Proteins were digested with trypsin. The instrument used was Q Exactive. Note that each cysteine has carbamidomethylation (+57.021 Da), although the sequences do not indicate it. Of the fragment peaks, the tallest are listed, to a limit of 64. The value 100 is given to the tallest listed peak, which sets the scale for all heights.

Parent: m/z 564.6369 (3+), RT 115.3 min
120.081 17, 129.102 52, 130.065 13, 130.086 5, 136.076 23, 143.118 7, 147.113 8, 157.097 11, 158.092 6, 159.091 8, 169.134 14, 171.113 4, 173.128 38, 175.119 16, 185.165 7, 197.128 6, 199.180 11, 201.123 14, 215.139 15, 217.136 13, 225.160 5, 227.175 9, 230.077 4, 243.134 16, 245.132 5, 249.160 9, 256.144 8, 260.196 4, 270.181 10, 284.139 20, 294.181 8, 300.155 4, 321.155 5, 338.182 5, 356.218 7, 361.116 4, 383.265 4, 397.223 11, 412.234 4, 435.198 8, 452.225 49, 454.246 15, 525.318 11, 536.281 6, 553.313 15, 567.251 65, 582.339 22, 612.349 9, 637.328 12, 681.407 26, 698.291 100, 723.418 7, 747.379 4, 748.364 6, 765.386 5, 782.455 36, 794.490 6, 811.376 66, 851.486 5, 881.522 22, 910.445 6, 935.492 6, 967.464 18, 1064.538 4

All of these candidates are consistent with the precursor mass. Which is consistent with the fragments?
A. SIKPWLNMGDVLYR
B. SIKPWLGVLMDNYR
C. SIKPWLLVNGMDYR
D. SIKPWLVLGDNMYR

B; SIKPWLGVLMDNYR. Matched fragment ions of the b and y series: 5 for A, 12 for B, 5 for C and 6 for D.

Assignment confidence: secure, 99%
Peak identities:
imm. Y 136.076
internal-LG-CO 143.118
y1-NH3 158.092
imm. W 159.091
internal-LG 171.113
a2 173.128
y1 175.119
b2 201.123
internal-LM-CO 217.136
internal-DN 230.077
internal-LM 245.132
internal-PW-CO 256.144
internal-PW 284.139
y2-NH3 321.155
y2 338.182
internal-MDN 361.116
internal-PWL 397.223
internal-KPW 412.234
y3-NH3 435.198
y3 452.225
internal-PWLG 454.246
internal-IKPW 525.318
internal-PWLGV 553.313
y4 567.251
b5 612.349
y5 698.291
b7 782.455
y6 811.376
b8 881.522
y7 910.445
y8 967.464
Probably mixed in: GVILEIEGLQTNQFK (3+), giving y1 147.113, b2 157.097, b3 270.181, y2 294.181, b4 383.265, y4 536.281, y5 637.328, y6 765.386, y8 935.492, y9 1064.538